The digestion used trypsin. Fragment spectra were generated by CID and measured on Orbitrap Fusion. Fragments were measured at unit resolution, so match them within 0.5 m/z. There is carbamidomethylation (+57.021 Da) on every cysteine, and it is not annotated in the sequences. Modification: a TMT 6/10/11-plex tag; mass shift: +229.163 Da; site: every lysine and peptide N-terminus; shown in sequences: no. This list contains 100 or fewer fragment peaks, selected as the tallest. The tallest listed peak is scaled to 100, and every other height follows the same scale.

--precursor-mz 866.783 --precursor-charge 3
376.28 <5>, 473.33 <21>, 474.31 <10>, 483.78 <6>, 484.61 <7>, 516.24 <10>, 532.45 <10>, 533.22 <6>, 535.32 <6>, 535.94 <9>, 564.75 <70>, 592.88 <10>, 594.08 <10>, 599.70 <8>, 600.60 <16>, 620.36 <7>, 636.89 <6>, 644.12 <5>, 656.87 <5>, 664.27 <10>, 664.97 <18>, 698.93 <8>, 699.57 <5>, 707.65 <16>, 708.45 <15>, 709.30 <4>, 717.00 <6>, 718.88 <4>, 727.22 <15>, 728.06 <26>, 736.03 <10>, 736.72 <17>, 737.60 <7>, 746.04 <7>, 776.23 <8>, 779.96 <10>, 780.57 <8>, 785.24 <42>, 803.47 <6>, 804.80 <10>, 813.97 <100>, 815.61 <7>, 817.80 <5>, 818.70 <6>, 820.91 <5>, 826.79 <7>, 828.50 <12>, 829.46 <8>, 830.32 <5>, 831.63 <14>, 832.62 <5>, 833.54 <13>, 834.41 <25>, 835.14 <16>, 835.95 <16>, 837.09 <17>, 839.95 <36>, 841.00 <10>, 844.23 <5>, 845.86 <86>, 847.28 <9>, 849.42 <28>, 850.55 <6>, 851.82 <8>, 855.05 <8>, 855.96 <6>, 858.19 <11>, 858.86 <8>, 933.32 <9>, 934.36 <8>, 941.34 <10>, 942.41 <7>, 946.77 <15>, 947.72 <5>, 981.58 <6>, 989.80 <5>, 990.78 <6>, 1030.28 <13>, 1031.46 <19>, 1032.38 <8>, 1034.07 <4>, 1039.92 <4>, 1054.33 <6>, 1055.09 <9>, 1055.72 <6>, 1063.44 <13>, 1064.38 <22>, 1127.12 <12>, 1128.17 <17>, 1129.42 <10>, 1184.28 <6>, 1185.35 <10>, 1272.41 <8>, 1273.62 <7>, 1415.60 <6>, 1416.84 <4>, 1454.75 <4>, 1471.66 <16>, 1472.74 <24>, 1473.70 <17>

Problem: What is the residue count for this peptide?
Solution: 19 residues long.

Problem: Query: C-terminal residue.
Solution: K (lysine).

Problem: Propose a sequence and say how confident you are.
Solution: LYQGHLQEESGPPPESM(ox)PK
Reliability: 99%
Close rivals: none close

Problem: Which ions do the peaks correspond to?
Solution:
y8++: 564.75
b12++: 785.24
y2: 473.33
b11++: 736.72
b11: 1471.66
b15++: 946.77
b17++: 1063.44
y7: 1030.28
b13++: 833.54
b5: 828.50
y9++: 592.88
b6: 941.34
b9++: 664.27
y6: 933.32
b8++: 599.70
y3: 620.36
b6 iso1: 942.41
b7++: 535.32
y1: 376.28